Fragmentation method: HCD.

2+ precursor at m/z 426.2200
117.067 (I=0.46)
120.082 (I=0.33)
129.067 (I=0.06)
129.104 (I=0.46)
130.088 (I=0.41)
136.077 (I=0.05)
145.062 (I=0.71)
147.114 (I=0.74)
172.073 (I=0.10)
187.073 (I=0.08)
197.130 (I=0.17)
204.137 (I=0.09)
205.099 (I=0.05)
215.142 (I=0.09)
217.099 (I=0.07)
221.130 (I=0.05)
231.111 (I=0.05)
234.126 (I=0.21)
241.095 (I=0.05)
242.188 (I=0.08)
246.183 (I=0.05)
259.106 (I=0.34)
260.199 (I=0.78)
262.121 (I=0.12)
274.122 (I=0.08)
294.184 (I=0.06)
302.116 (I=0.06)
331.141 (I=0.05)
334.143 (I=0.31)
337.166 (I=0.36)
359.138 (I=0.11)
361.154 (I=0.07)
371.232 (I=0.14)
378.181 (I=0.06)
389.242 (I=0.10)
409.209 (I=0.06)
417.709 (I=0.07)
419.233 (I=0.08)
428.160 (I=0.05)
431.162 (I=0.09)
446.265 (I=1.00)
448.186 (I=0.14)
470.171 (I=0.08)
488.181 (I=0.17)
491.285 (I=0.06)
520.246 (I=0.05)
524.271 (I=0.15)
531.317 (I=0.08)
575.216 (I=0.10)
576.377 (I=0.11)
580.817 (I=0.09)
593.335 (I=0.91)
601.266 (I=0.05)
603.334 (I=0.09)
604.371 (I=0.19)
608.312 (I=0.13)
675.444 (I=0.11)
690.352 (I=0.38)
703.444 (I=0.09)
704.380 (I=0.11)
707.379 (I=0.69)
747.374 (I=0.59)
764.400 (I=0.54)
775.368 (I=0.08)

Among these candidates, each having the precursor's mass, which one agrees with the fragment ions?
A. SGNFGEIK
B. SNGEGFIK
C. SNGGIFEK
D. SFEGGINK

A
Series b and y, matched ions: 9 for A, 5 for B, 4 for C and 2 for D.

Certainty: confident
Peak assignments:
  446.265 y4
  593.335 y5
  260.199 y2
  147.114 y1
  145.062 b2
  707.379 y6
  747.374 y7-NH3
  764.400 y7
  117.067 a2
  129.104 y1-H2O
  130.088 y1-NH3
  690.352 y6-NH3
  259.106 b3
  120.082 Imm-F
  334.143 internal FGE
  234.126 internal NF-CO
  448.186 internal NFGE
  371.232 y3-H2O
  262.121 internal NF
  575.216 b6-NH3
  172.073 internal GN
  389.242 y3
  242.188 y2-H2O
  187.073 internal GE
  417.709 p-NH3^2
  205.099 internal FG
  231.111 a3
  241.095 b3-H2O